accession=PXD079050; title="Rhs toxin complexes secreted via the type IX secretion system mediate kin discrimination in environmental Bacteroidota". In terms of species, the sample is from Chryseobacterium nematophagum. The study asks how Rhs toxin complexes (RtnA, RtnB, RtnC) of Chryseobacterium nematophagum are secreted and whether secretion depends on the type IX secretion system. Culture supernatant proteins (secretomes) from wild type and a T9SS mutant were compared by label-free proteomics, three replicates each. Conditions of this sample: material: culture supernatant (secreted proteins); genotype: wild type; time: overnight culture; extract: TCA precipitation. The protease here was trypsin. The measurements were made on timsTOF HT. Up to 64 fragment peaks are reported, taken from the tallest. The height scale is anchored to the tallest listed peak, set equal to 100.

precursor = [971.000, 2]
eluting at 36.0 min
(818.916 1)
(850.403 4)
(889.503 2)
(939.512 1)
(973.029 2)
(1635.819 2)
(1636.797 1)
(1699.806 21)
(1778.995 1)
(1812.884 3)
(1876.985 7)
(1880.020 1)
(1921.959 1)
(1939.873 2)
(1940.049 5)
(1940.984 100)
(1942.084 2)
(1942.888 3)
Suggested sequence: KLPGLVSTDIAGM(+15.99)M(+15.99)YQGK
Confidence: 0.60
Could also be: other - 0.40
Neutral mass: 1939.985 Da
Annotated peaks: 850.403 -> y16^2+; 1699.806 -> y16; 1812.884 -> y17; 1940.984 -> precursor